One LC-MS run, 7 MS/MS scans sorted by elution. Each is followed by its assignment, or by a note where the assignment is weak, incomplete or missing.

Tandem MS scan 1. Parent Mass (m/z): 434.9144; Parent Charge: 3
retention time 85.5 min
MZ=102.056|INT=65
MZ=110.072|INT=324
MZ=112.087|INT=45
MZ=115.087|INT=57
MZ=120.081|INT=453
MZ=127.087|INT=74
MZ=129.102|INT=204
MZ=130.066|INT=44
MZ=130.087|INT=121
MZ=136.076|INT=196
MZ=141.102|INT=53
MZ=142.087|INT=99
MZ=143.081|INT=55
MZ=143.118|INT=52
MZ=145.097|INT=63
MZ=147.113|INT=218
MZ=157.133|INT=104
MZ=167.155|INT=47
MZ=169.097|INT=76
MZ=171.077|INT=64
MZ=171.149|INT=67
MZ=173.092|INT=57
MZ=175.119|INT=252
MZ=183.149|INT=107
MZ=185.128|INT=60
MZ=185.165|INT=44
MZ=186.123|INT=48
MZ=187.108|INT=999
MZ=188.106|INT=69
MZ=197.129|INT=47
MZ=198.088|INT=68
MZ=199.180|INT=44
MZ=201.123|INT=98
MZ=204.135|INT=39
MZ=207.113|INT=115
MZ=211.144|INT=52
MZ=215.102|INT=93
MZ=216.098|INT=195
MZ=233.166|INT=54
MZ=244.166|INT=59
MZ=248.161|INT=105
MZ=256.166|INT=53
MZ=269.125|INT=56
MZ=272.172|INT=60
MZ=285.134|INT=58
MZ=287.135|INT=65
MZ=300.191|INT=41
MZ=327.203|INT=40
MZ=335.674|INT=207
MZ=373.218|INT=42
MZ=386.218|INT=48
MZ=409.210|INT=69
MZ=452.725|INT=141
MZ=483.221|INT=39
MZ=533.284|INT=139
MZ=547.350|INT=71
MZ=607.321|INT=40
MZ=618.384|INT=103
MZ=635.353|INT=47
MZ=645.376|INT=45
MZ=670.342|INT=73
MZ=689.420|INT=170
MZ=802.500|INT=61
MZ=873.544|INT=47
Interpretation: DVNTAIAAIK(+58.01)TK (75%)
Peaks accounted for:
MZ=102.056|INT=65 = ?
MZ=110.072|INT=324 = ?
MZ=112.087|INT=45 = ?
MZ=115.087|INT=57 = ?
MZ=120.081|INT=453 = ?
MZ=127.087|INT=74 = ?
MZ=129.102|INT=204 = y1-18
MZ=130.066|INT=44 = ?
MZ=130.087|INT=121 = y1-17
MZ=136.076|INT=196 = ?
MZ=141.102|INT=53 = ?
MZ=142.087|INT=99 = ?
MZ=143.081|INT=55 = ?
MZ=143.118|INT=52 = ?
MZ=145.097|INT=63 = ?
MZ=147.113|INT=218 = y1
MZ=157.133|INT=104 = ?
MZ=167.155|INT=47 = ?
MZ=169.097|INT=76 = ?
MZ=171.077|INT=64 = ?
MZ=171.149|INT=67 = ?
MZ=173.092|INT=57 = ?
MZ=175.119|INT=252 = ?
MZ=183.149|INT=107 = ?
MZ=185.128|INT=60 = ?
MZ=185.165|INT=44 = ?
MZ=186.123|INT=48 = ?
MZ=187.108|INT=999 = a2
MZ=188.106|INT=69 = ?
MZ=197.129|INT=47 = ?
MZ=198.088|INT=68 = ?
MZ=199.180|INT=44 = ?
MZ=201.123|INT=98 = ?
MZ=204.135|INT=39 = ?
MZ=207.113|INT=115 = ?
MZ=211.144|INT=52 = ?
MZ=215.102|INT=93 = b2
MZ=216.098|INT=195 = ?
MZ=233.166|INT=54 = ?
MZ=244.166|INT=59 = ?
MZ=248.161|INT=105 = y2
MZ=256.166|INT=53 = internal-AIA
MZ=269.125|INT=56 = internal-NTA-18
MZ=272.172|INT=60 = ?
MZ=285.134|INT=58 = ?
MZ=287.135|INT=65 = internal-NTA
MZ=300.191|INT=41 = ?
MZ=327.203|INT=40 = internal-AIAA
MZ=335.674|INT=207 = ?
MZ=373.218|INT=42 = ?
MZ=386.218|INT=48 = ?
MZ=409.210|INT=69 = ?
MZ=452.725|INT=141 = ?
MZ=483.221|INT=39 = b5-18
MZ=533.284|INT=139 = ?
MZ=547.350|INT=71 = y4
MZ=607.321|INT=40 = ?
MZ=618.384|INT=103 = y5
MZ=635.353|INT=47 = ?
MZ=645.376|INT=45 = ?
MZ=670.342|INT=73 = ?
MZ=689.420|INT=170 = y6
MZ=802.500|INT=61 = y7
MZ=873.544|INT=47 = y8

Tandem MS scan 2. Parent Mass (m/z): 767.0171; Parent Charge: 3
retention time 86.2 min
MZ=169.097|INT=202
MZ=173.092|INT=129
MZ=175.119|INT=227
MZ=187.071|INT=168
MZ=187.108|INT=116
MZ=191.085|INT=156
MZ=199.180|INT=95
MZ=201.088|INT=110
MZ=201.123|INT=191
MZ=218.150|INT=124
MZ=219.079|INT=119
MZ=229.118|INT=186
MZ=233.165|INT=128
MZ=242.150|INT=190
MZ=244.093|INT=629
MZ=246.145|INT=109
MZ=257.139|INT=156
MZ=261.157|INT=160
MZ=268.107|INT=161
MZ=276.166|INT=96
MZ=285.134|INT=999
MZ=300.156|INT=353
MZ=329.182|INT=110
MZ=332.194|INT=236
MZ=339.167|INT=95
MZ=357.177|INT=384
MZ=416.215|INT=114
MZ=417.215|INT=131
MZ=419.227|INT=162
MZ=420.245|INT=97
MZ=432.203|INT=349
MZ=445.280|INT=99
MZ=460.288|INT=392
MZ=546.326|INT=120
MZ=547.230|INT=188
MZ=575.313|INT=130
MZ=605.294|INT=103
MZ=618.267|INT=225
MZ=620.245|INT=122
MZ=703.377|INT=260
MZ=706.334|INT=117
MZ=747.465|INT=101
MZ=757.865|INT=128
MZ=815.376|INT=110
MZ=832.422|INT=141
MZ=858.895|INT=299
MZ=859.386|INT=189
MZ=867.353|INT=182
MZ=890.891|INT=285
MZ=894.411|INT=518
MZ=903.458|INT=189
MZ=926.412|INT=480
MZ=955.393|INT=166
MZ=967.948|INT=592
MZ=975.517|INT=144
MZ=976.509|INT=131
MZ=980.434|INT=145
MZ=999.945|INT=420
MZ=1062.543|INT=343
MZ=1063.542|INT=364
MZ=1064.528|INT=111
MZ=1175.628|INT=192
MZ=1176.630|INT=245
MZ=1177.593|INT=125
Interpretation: ADIFASDRENEM(+15.99)AEQDALTR with an M+1 precursor (99%)
Peaks accounted for:
MZ=169.097|INT=202 = ?
MZ=173.092|INT=129 = ?
MZ=175.119|INT=227 = y1
MZ=187.071|INT=168 = b2
MZ=187.108|INT=116 = ?
MZ=191.085|INT=156 = ?
MZ=199.180|INT=95 = ?
MZ=201.088|INT=110 = ?
MZ=201.123|INT=191 = ?
MZ=218.150|INT=124 = ?
MZ=219.079|INT=119 = ?
MZ=229.118|INT=186 = ?
MZ=233.165|INT=128 = ?
MZ=242.150|INT=190 = ?
MZ=244.093|INT=629 = ?
MZ=246.145|INT=109 = ?
MZ=257.139|INT=156 = ?
MZ=261.157|INT=160 = ?
MZ=268.107|INT=161 = ?
MZ=276.166|INT=96 = y2
MZ=285.134|INT=999 = ?
MZ=300.156|INT=353 = b3
MZ=329.182|INT=110 = ?
MZ=332.194|INT=236 = internal-IFA
MZ=339.167|INT=95 = ?
MZ=357.177|INT=384 = ?
MZ=416.215|INT=114 = ?
MZ=417.215|INT=131 = ?
MZ=419.227|INT=162 = internal-IFAS
MZ=420.245|INT=97 = ?
MZ=432.203|INT=349 = ?
MZ=445.280|INT=99 = ?
MZ=460.288|INT=392 = y4
MZ=546.326|INT=120 = ?
MZ=547.230|INT=188 = ?
MZ=575.313|INT=130 = y5
MZ=605.294|INT=103 = b6
MZ=618.267|INT=225 = ?
MZ=620.245|INT=122 = ?
MZ=703.377|INT=260 = y6
MZ=706.334|INT=117 = ?
MZ=747.465|INT=101 = ?
MZ=757.865|INT=128 = ?
MZ=815.376|INT=110 = ?
MZ=832.422|INT=141 = y7
MZ=858.895|INT=299 = y15-64^2
MZ=859.386|INT=189 = b8-17
MZ=867.353|INT=182 = ?
MZ=890.891|INT=285 = y15^2
MZ=894.411|INT=518 = y16-64^2
MZ=903.458|INT=189 = y8
MZ=926.412|INT=480 = y16^2
MZ=955.393|INT=166 = b17^2
MZ=967.948|INT=592 = y17-64^2
MZ=975.517|INT=144 = ?
MZ=976.509|INT=131 = ?
MZ=980.434|INT=145 = ?
MZ=999.945|INT=420 = y17^2
MZ=1062.543|INT=343 = ?
MZ=1063.542|INT=364 = ?
MZ=1064.528|INT=111 = ?
MZ=1175.628|INT=192 = ?
MZ=1176.630|INT=245 = ?
MZ=1177.593|INT=125 = ?

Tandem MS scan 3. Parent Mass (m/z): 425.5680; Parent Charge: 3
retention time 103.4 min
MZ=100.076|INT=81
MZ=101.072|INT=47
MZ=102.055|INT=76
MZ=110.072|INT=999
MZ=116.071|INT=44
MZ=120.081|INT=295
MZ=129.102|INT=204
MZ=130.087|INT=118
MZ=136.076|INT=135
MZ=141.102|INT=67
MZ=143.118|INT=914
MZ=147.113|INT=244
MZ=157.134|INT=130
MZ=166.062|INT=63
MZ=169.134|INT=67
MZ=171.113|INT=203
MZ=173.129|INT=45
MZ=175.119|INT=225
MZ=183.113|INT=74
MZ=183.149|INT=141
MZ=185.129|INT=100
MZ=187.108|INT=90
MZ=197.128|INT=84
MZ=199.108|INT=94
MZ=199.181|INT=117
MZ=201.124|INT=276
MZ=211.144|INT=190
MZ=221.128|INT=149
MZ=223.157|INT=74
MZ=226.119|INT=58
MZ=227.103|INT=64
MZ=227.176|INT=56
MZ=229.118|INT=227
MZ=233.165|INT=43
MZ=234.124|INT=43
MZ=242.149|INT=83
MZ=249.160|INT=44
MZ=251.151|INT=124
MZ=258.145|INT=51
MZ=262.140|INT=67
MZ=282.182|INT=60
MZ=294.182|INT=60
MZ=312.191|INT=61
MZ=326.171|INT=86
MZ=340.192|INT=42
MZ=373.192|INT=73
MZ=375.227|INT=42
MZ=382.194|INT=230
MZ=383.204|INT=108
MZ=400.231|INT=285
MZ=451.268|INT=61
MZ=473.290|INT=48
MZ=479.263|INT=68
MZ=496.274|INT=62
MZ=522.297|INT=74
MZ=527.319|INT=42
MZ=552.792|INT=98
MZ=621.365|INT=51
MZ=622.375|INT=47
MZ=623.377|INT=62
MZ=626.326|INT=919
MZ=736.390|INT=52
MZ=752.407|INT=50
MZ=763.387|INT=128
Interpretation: AVDLLHPEPQR (98%)
Peaks accounted for:
MZ=100.076|INT=81 = ?
MZ=101.072|INT=47 = imm Q
MZ=102.055|INT=76 = imm E
MZ=110.072|INT=999 = imm H
MZ=116.071|INT=44 = ?
MZ=120.081|INT=295 = ?
MZ=129.102|INT=204 = ?
MZ=130.087|INT=118 = ?
MZ=136.076|INT=135 = ?
MZ=141.102|INT=67 = ?
MZ=143.118|INT=914 = a2
MZ=147.113|INT=244 = ?
MZ=157.134|INT=130 = ?
MZ=166.062|INT=63 = ?
MZ=169.134|INT=67 = ?
MZ=171.113|INT=203 = b2
MZ=173.129|INT=45 = ?
MZ=175.119|INT=225 = y1
MZ=183.113|INT=74 = ?
MZ=183.149|INT=141 = ?
MZ=185.129|INT=100 = ?
MZ=187.108|INT=90 = ?
MZ=197.128|INT=84 = ?
MZ=199.108|INT=94 = internal-PE-28
MZ=199.181|INT=117 = internal-LL-28
MZ=201.124|INT=276 = internal-DL-28
MZ=211.144|INT=190 = ?
MZ=221.128|INT=149 = ?
MZ=223.157|INT=74 = internal-LH-28
MZ=226.119|INT=58 = internal-PQ
MZ=227.103|INT=64 = internal-PE
MZ=227.176|INT=56 = internal-LL
MZ=229.118|INT=227 = internal-DL
MZ=233.165|INT=43 = ?
MZ=234.124|INT=43 = ?
MZ=242.149|INT=83 = ?
MZ=249.160|INT=44 = ?
MZ=251.151|INT=124 = internal-LH
MZ=258.145|INT=51 = a3
MZ=262.140|INT=67 = ?
MZ=282.182|INT=60 = ?
MZ=294.182|INT=60 = ?
MZ=312.191|INT=61 = ?
MZ=326.171|INT=86 = ?
MZ=340.192|INT=42 = ?
MZ=373.192|INT=73 = y6-18^2
MZ=375.227|INT=42 = ?
MZ=382.194|INT=230 = y6^2
MZ=383.204|INT=108 = y3-17
MZ=400.231|INT=285 = y3
MZ=451.268|INT=61 = ?
MZ=473.290|INT=48 = ?
MZ=479.263|INT=68 = internal-DLLH
MZ=496.274|INT=62 = ?
MZ=522.297|INT=74 = ?
MZ=527.319|INT=42 = ?
MZ=552.792|INT=98 = y9^2
MZ=621.365|INT=51 = ?
MZ=622.375|INT=47 = ?
MZ=623.377|INT=62 = ?
MZ=626.326|INT=919 = y5
MZ=736.390|INT=52 = ?
MZ=752.407|INT=50 = ?
MZ=763.387|INT=128 = y6

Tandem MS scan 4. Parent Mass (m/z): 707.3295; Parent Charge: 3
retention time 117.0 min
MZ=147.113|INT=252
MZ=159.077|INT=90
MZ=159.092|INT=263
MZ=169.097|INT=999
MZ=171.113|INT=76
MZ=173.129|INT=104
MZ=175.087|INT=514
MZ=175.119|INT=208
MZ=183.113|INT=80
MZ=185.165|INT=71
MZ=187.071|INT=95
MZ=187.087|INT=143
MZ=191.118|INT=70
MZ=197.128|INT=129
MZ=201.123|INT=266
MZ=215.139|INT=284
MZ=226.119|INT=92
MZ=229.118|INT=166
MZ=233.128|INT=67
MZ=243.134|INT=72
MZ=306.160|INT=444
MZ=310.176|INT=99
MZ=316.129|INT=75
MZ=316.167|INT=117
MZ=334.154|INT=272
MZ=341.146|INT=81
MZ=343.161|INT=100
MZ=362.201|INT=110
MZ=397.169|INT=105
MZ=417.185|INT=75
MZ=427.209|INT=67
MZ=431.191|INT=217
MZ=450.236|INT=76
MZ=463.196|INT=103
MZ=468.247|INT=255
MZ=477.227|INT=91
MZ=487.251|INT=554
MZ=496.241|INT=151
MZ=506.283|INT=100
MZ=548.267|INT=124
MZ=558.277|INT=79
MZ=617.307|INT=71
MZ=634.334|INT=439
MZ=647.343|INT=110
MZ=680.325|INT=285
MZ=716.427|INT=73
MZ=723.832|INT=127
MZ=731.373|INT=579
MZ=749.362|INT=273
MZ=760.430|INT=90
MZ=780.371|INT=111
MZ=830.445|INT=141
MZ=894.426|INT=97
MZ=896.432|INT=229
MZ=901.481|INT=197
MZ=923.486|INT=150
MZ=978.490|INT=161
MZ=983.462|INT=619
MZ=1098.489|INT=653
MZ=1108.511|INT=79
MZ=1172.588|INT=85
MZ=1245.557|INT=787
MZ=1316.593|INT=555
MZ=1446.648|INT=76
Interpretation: FAHAPTWC(+57.02)DADMSLQQIK with an M+1 precursor (40%)
Peaks accounted for:
MZ=147.113|INT=252 = y1
MZ=159.077|INT=90 = ?
MZ=159.092|INT=263 = imm W
MZ=169.097|INT=999 = ?
MZ=171.113|INT=76 = ?
MZ=173.129|INT=104 = ?
MZ=175.087|INT=514 = ?
MZ=175.119|INT=208 = ?
MZ=183.113|INT=80 = ?
MZ=185.165|INT=71 = ?
MZ=187.071|INT=95 = ?
MZ=187.087|INT=143 = ?
MZ=191.118|INT=70 = a2
MZ=197.128|INT=129 = ?
MZ=201.123|INT=266 = ?
MZ=215.139|INT=284 = ?
MZ=226.119|INT=92 = ?
MZ=229.118|INT=166 = ?
MZ=233.128|INT=67 = ?
MZ=243.134|INT=72 = ?
MZ=306.160|INT=444 = ?
MZ=310.176|INT=99 = ?
MZ=316.129|INT=75 = ?
MZ=316.167|INT=117 = ?
MZ=334.154|INT=272 = ?
MZ=341.146|INT=81 = ?
MZ=343.161|INT=100 = ?
MZ=362.201|INT=110 = ?
MZ=397.169|INT=105 = ?
MZ=417.185|INT=75 = ?
MZ=427.209|INT=67 = b4
MZ=431.191|INT=217 = ?
MZ=450.236|INT=76 = ?
MZ=463.196|INT=103 = ?
MZ=468.247|INT=255 = ?
MZ=477.227|INT=91 = ?
MZ=487.251|INT=554 = ?
MZ=496.241|INT=151 = ?
MZ=506.283|INT=100 = ?
MZ=548.267|INT=124 = ?
MZ=558.277|INT=79 = ?
MZ=617.307|INT=71 = ?
MZ=634.334|INT=439 = ?
MZ=647.343|INT=110 = ?
MZ=680.325|INT=285 = ?
MZ=716.427|INT=73 = y6
MZ=723.832|INT=127 = ?
MZ=731.373|INT=579 = ?
MZ=749.362|INT=273 = ?
MZ=760.430|INT=90 = ?
MZ=780.371|INT=111 = ?
MZ=830.445|INT=141 = y7-17
MZ=894.426|INT=97 = ?
MZ=896.432|INT=229 = ?
MZ=901.481|INT=197 = ?
MZ=923.486|INT=150 = ?
MZ=978.490|INT=161 = ?
MZ=983.462|INT=619 = ?
MZ=1098.489|INT=653 = ?
MZ=1108.511|INT=79 = ?
MZ=1172.588|INT=85 = ?
MZ=1245.557|INT=787 = ?
MZ=1316.593|INT=555 = ?
MZ=1446.648|INT=76 = ?

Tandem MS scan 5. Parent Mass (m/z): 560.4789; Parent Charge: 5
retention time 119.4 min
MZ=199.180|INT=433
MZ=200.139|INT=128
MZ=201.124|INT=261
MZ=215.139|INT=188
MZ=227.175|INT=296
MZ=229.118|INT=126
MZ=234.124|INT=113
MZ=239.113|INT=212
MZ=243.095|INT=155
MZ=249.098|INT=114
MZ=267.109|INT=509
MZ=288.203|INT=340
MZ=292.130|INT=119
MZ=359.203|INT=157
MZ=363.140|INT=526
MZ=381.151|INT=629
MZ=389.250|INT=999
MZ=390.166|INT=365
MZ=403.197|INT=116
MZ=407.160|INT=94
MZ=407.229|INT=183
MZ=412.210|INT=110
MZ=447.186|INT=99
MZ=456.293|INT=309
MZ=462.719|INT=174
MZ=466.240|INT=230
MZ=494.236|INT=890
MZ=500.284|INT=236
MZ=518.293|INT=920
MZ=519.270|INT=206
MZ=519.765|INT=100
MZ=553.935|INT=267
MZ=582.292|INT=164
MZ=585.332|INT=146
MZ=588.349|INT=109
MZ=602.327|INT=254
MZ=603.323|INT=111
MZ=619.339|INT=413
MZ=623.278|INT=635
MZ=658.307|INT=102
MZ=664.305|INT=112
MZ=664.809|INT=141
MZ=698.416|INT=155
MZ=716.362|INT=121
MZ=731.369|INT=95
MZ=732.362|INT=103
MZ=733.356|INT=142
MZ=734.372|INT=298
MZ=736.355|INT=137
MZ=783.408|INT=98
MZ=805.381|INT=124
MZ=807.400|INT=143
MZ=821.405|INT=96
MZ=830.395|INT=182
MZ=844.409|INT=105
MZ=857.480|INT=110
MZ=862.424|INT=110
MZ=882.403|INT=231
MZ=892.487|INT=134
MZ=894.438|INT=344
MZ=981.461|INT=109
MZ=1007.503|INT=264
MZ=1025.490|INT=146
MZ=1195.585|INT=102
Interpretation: HENIELSVATHYAHGIYQDTETLR with an M+1 precursor (99%)
Peaks accounted for:
MZ=199.180|INT=433 = ?
MZ=200.139|INT=128 = ?
MZ=201.124|INT=261 = internal-LS
MZ=215.139|INT=188 = internal-TL
MZ=227.175|INT=296 = ?
MZ=229.118|INT=126 = ?
MZ=234.124|INT=113 = ?
MZ=239.113|INT=212 = a2
MZ=243.095|INT=155 = ?
MZ=249.098|INT=114 = b2-18
MZ=267.109|INT=509 = b2
MZ=288.203|INT=340 = y2
MZ=292.130|INT=119 = internal-YQ
MZ=359.203|INT=157 = ?
MZ=363.140|INT=526 = b3-18
MZ=381.151|INT=629 = b3
MZ=389.250|INT=999 = y3
MZ=390.166|INT=365 = ?
MZ=403.197|INT=116 = b7-18^2
MZ=407.160|INT=94 = ?
MZ=407.229|INT=183 = ?
MZ=412.210|INT=110 = ?
MZ=447.186|INT=99 = ?
MZ=456.293|INT=309 = ?
MZ=462.719|INT=174 = ?
MZ=466.240|INT=230 = a4
MZ=494.236|INT=890 = b4
MZ=500.284|INT=236 = y4-18
MZ=518.293|INT=920 = y4
MZ=519.270|INT=206 = ?
MZ=519.765|INT=100 = ?
MZ=553.935|INT=267 = b15^3
MZ=582.292|INT=164 = ?
MZ=585.332|INT=146 = ?
MZ=588.349|INT=109 = ?
MZ=602.327|INT=254 = ?
MZ=603.323|INT=111 = ?
MZ=619.339|INT=413 = y5
MZ=623.278|INT=635 = b5
MZ=658.307|INT=102 = ?
MZ=664.305|INT=112 = ?
MZ=664.809|INT=141 = ?
MZ=698.416|INT=155 = ?
MZ=716.362|INT=121 = y6-18
MZ=731.369|INT=95 = ?
MZ=732.362|INT=103 = ?
MZ=733.356|INT=142 = b13^2
MZ=734.372|INT=298 = y6
MZ=736.355|INT=137 = b6
MZ=783.408|INT=98 = ?
MZ=805.381|INT=124 = b7-18
MZ=807.400|INT=143 = ?
MZ=821.405|INT=96 = ?
MZ=830.395|INT=182 = b15^2
MZ=844.409|INT=105 = ?
MZ=857.480|INT=110 = ?
MZ=862.424|INT=110 = y7
MZ=882.403|INT=231 = ?
MZ=892.487|INT=134 = ?
MZ=894.438|INT=344 = ?
MZ=981.461|INT=109 = ?
MZ=1007.503|INT=264 = ?
MZ=1025.490|INT=146 = y8
MZ=1195.585|INT=102 = y10

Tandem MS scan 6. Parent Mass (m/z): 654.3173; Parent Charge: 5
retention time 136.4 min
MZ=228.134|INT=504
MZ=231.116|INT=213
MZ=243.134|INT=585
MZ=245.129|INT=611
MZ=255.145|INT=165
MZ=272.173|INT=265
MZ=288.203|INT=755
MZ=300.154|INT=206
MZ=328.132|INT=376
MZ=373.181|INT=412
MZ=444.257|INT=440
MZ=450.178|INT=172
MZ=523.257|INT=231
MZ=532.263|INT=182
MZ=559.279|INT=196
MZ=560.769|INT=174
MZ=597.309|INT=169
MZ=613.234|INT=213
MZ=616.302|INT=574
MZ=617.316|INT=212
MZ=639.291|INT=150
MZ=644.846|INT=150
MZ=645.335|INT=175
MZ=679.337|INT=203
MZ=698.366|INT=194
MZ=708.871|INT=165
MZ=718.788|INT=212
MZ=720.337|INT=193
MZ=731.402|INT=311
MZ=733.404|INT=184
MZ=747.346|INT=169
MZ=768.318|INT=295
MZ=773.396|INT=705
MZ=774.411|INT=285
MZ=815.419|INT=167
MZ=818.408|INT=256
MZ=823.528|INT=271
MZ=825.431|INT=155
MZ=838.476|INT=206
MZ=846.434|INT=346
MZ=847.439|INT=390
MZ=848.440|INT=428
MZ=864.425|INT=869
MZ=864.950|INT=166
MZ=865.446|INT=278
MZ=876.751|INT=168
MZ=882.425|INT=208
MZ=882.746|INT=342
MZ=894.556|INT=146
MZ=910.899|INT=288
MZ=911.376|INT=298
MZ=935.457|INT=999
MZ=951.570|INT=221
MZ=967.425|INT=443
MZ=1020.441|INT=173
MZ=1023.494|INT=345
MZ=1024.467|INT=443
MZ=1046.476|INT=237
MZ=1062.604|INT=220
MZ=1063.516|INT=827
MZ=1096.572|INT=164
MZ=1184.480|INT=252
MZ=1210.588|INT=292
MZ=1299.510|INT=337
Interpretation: VGAVFM(+15.99)PHGLGHLIGLDVHDC(+57.02)GGYMGDATPR with an M+2 precursor (75%); else VGAVFMP(+15.99)HGLGHLIGLDVHDC(+57.02)GGYMGDATPR with an M+2 precursor (5%)
Same sequence; the site is what is uncertain.
Peaks accounted for (top candidate):
MZ=228.134|INT=504 = b3
MZ=231.116|INT=213 = ?
MZ=243.134|INT=585 = ?
MZ=245.129|INT=611 = ?
MZ=255.145|INT=165 = y2-17
MZ=272.173|INT=265 = y2
MZ=288.203|INT=755 = ?
MZ=300.154|INT=206 = ?
MZ=328.132|INT=376 = ?
MZ=373.181|INT=412 = ?
MZ=444.257|INT=440 = y4
MZ=450.178|INT=172 = ?
MZ=523.257|INT=231 = ?
MZ=532.263|INT=182 = ?
MZ=559.279|INT=196 = y5
MZ=560.769|INT=174 = ?
MZ=597.309|INT=169 = ?
MZ=613.234|INT=213 = ?
MZ=616.302|INT=574 = y6
MZ=617.316|INT=212 = ?
MZ=639.291|INT=150 = ?
MZ=644.846|INT=150 = ?
MZ=645.335|INT=175 = ?
MZ=679.337|INT=203 = ?
MZ=698.366|INT=194 = ?
MZ=708.871|INT=165 = ?
MZ=718.788|INT=212 = y13^2
MZ=720.337|INT=193 = ?
MZ=731.402|INT=311 = ?
MZ=733.404|INT=184 = ?
MZ=747.346|INT=169 = y7
MZ=768.318|INT=295 = y14^2
MZ=773.396|INT=705 = ?
MZ=774.411|INT=285 = ?
MZ=815.419|INT=167 = ?
MZ=818.408|INT=256 = ?
MZ=823.528|INT=271 = ?
MZ=825.431|INT=155 = ?
MZ=838.476|INT=206 = ?
MZ=846.434|INT=346 = ?
MZ=847.439|INT=390 = ?
MZ=848.440|INT=428 = b9-64
MZ=864.425|INT=869 = ?
MZ=864.950|INT=166 = ?
MZ=865.446|INT=278 = ?
MZ=876.751|INT=168 = ?
MZ=882.425|INT=208 = y25^3
MZ=882.746|INT=342 = ?
MZ=894.556|INT=146 = ?
MZ=910.899|INT=288 = y17^2
MZ=911.376|INT=298 = ?
MZ=935.457|INT=999 = ?
MZ=951.570|INT=221 = ?
MZ=967.425|INT=443 = y9
MZ=1020.441|INT=173 = ?
MZ=1023.494|INT=345 = ?
MZ=1024.467|INT=443 = y10
MZ=1046.476|INT=237 = ?
MZ=1062.604|INT=220 = ?
MZ=1063.516|INT=827 = ?
MZ=1096.572|INT=164 = ?
MZ=1184.480|INT=252 = y11
MZ=1210.588|INT=292 = ?
MZ=1299.510|INT=337 = y12

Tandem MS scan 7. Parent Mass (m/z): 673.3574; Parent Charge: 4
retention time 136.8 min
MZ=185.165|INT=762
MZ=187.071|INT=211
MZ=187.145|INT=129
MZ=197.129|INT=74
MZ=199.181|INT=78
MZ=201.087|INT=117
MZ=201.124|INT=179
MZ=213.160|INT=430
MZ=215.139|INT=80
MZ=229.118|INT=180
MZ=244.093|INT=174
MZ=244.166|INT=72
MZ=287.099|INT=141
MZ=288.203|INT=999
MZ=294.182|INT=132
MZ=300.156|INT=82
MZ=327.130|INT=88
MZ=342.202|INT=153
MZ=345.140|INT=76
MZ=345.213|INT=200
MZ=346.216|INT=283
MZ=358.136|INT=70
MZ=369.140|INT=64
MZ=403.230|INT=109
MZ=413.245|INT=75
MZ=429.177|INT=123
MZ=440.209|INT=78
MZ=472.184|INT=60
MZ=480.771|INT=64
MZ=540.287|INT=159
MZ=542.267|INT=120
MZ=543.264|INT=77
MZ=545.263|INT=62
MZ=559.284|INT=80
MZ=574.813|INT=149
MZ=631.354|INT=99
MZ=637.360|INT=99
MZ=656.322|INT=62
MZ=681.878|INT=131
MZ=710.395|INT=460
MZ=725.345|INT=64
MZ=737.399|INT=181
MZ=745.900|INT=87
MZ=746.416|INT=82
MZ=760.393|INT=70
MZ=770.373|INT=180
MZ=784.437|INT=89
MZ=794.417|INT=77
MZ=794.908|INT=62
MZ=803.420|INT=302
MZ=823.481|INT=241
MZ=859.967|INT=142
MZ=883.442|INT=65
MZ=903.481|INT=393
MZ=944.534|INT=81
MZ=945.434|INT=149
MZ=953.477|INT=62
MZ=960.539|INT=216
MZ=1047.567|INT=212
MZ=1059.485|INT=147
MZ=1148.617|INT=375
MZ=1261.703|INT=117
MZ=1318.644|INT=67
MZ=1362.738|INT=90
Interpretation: IVEAADGNISIDQTITSHIGLHDLR with an M+2 precursor (99%)
Peaks accounted for:
MZ=185.165|INT=762 = a2
MZ=187.071|INT=211 = internal-AD
MZ=187.145|INT=129 = internal-TI-28
MZ=197.129|INT=74 = internal-TI-18
MZ=199.181|INT=78 = ?
MZ=201.087|INT=117 = internal-EA
MZ=201.124|INT=179 = internal-IS
MZ=213.160|INT=430 = b2
MZ=215.139|INT=80 = internal-TI
MZ=229.118|INT=180 = internal-VE
MZ=244.093|INT=174 = internal-DQ
MZ=244.166|INT=72 = ?
MZ=287.099|INT=141 = internal-DGN
MZ=288.203|INT=999 = y2
MZ=294.182|INT=132 = ?
MZ=300.156|INT=82 = internal-VEA
MZ=327.130|INT=88 = internal-DQT-18
MZ=342.202|INT=153 = b3
MZ=345.140|INT=76 = internal-DQT
MZ=345.213|INT=200 = ?
MZ=346.216|INT=283 = ?
MZ=358.136|INT=70 = internal-ADGN
MZ=369.140|INT=64 = ?
MZ=403.230|INT=109 = y3
MZ=413.245|INT=75 = b4
MZ=429.177|INT=123 = ?
MZ=440.209|INT=78 = ?
MZ=472.184|INT=60 = ?
MZ=480.771|INT=64 = y8^2
MZ=540.287|INT=159 = y4
MZ=542.267|INT=120 = ?
MZ=543.264|INT=77 = ?
MZ=545.263|INT=62 = ?
MZ=559.284|INT=80 = ?
MZ=574.813|INT=149 = y10^2
MZ=631.354|INT=99 = y11^2
MZ=637.360|INT=99 = ?
MZ=656.322|INT=62 = b7
MZ=681.878|INT=131 = y12^2
MZ=710.395|INT=460 = y6
MZ=725.345|INT=64 = ?
MZ=737.399|INT=181 = y13-17^2
MZ=745.900|INT=87 = y13^2
MZ=746.416|INT=82 = ?
MZ=760.393|INT=70 = ?
MZ=770.373|INT=180 = b8
MZ=784.437|INT=89 = ?
MZ=794.417|INT=77 = y14-18^2
MZ=794.908|INT=62 = y14-17^2
MZ=803.420|INT=302 = y14^2
MZ=823.481|INT=241 = y7
MZ=859.967|INT=142 = y15^2
MZ=883.442|INT=65 = ?
MZ=903.481|INT=393 = y16^2
MZ=944.534|INT=81 = ?
MZ=945.434|INT=149 = ?
MZ=953.477|INT=62 = ?
MZ=960.539|INT=216 = y8
MZ=1047.567|INT=212 = y9
MZ=1059.485|INT=147 = ?
MZ=1148.617|INT=375 = y10
MZ=1261.703|INT=117 = y11
MZ=1318.644|INT=67 = ?
MZ=1362.738|INT=90 = y12

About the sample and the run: Species in the dataset: Caenorhabditis elegans and Homo sapiens. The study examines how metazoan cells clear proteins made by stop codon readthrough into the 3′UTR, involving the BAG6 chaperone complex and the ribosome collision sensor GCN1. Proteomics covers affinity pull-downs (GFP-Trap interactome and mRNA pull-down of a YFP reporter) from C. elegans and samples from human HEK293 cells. Proteins were subjected to digestion with trypsin. Setup: Q Exactive HF, HCD.